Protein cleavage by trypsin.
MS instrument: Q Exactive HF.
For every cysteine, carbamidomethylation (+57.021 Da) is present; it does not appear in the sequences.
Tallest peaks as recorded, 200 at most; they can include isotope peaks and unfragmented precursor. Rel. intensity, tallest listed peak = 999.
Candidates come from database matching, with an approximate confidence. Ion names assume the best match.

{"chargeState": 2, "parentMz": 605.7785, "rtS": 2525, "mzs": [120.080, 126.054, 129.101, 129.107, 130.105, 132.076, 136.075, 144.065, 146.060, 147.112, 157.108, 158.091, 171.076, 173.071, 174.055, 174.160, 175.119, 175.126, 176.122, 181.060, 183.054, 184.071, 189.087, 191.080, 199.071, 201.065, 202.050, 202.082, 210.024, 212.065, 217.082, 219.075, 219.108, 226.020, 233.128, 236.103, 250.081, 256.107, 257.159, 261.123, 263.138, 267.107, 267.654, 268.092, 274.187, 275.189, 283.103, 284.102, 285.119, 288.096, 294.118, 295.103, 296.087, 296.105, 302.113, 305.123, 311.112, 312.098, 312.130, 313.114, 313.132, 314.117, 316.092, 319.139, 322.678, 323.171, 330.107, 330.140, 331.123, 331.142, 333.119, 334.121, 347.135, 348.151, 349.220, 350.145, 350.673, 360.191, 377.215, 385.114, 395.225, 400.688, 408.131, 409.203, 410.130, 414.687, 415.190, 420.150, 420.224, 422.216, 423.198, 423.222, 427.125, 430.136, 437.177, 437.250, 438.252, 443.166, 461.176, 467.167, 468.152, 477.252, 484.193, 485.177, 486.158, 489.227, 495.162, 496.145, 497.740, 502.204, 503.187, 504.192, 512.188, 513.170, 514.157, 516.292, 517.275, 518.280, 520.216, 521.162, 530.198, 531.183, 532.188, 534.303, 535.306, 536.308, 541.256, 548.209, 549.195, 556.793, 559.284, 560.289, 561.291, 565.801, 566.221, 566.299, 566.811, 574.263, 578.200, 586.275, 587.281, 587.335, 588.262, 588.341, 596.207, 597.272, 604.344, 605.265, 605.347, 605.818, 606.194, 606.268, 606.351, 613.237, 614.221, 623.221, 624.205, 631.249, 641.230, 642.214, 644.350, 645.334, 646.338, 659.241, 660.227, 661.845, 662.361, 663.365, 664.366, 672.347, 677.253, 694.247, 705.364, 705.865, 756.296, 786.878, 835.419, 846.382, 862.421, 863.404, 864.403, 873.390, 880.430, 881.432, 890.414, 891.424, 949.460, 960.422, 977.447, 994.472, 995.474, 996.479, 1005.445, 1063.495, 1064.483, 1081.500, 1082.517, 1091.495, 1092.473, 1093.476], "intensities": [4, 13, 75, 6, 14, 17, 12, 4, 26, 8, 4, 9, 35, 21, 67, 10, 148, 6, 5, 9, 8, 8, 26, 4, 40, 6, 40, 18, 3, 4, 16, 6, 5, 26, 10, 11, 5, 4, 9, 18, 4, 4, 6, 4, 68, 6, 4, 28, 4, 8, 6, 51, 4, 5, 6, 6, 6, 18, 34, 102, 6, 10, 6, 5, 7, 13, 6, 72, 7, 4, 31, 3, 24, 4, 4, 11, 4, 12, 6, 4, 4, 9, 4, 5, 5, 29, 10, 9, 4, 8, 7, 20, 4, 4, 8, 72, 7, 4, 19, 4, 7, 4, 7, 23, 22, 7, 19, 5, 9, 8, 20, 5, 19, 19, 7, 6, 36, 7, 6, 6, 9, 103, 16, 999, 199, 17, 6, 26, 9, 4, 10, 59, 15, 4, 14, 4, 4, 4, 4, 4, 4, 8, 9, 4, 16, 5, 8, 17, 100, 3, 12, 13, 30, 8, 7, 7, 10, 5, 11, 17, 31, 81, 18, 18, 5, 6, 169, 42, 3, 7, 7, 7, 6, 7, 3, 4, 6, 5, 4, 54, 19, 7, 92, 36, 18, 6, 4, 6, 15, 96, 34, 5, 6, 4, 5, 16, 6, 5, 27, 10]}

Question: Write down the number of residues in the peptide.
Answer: 9 residues.

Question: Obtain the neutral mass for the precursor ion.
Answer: Computed: 1209.542 Da. Method: (m/z − 1.00728) × 2.

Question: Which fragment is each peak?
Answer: 175.119 y(1) +R, 274.187 y(2) +V, 437.250 y(3) +Y, 534.303 y(4) +P, 267.654 y(4)^2+, 662.361 y(5) +Q, 880.430 y(6) +W[Dioxidation], 994.472 y(7) +N, 497.740 y(7)^2+, 1081.500 y(8) +S, 541.256 y(8)^2+, 217.082 b(2) +ES, 331.123 b(3) +N, 549.195 b(4) +W[Dioxidation], 677.253 b(5) +Q, 157.108 y(1)-H2O, 158.091 y(1)-NH3, 257.159 y(2)-NH3, 420.224 y(3)-NH3, 516.292 y(4)-H2O, 517.275 y(4)-NH3, 645.334 y(5)-NH3, 323.171 y(5)-NH3^2+, 863.404 y(6)-NH3, 977.447 y(7)-NH3, 489.227 y(7)-NH3^2+, 1063.495 y(8)-H2O, 1064.483 y(8)-NH3, 199.071 b(2)-H2O, 313.114 b(3)-H2O, 531.183 b(4)-H2O, 659.241 b(5)-H2O, 660.227 b(5)-NH3, 756.296 b(6)-H2O, 189.087 a(2), 184.071 internal SN-H2O, 202.082 internal SN, 233.128 internal PY-CO, 261.123 internal PY, 263.138 internal YV, 305.123 internal NW[Dioxidation]-CO, 319.139 internal W[Dioxidation]Q-CO, 333.119 internal NW[Dioxidation], 347.135 internal W[Dioxidation]Q, 360.191 internal PYV, 420.150 internal SNW[Dioxidation], 461.176 internal NW[Dioxidation]Q, 548.209 internal SNW[Dioxidation]Q, 136.075 imm Y, 176.122 y(1) isotope, 275.189 y(2) isotope, 314.117 b(3)-H2O isotope, 334.121 internal NW[Dioxidation] isotope, 438.252 y(3) isotope, 518.280 y(4)-NH3 isotope, 532.188 b(4)-H2O isotope, 535.306 y(4) isotope, 536.308 y(4) 2nd isotope, 646.338 y(5)-NH3 isotope, 663.365 y(5) isotope, 664.366 y(5) 2nd isotope, 864.403 y(6)-NH3 isotope, 881.432 y(6) isotope, 995.474 y(7) isotope, 996.479 y(7) 2nd isotope

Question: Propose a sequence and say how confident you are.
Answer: ESNW[Dioxidation]QPYVR [probable]

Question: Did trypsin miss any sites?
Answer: None present.

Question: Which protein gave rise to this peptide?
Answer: LysM peptidoglycan-binding domain-containing protein (JH395_02780, A0A165D9B9, Lactiplantibacillus plantarum), residues 155 to 163; the same sequence is also encoded elsewhere (other genes: 1).

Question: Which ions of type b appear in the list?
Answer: b2, b3, b4 and b5.